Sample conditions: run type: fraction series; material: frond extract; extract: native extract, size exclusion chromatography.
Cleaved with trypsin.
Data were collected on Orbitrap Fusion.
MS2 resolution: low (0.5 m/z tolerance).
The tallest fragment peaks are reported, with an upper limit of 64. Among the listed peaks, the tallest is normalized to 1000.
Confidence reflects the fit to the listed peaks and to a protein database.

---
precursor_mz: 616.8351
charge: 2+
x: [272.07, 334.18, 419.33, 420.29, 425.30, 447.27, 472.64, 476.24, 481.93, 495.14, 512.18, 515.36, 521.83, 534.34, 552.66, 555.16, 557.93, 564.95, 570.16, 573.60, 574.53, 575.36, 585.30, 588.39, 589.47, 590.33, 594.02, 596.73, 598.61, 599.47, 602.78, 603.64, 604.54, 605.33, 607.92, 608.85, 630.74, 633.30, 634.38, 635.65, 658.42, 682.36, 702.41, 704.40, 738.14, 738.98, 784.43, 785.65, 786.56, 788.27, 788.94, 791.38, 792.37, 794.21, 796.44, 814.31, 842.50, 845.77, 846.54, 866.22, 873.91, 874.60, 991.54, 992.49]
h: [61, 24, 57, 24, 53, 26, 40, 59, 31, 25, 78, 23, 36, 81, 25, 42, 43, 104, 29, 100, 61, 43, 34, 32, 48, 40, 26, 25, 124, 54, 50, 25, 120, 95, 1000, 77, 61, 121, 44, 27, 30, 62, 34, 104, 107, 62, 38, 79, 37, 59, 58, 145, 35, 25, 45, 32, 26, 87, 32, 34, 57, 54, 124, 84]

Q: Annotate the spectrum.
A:
* 272.07 = y2
* 419.33 = y3
* 425.30 = b4-NH3
* 512.18 = b5-NH3
* 534.34 = y4
* 607.92 = precursor-H2O++
* 633.30 = y5
* 634.38 = y5 13C
* 682.36 = b7-NH3
* 704.40 = y6
* 791.38 = y7
* 792.37 = y7 13C
* 796.44 = b8-H2O
* 991.54 = y9
* 992.49 = y9 13C

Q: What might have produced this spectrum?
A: QLSLSAVDFPR, probability 0.99

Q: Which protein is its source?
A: carotenoid 9,10-dioxygenase (KP509_01G061900, A0A8T2VKA3), residues 403 to 413.

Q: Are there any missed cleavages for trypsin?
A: No missed cleavages.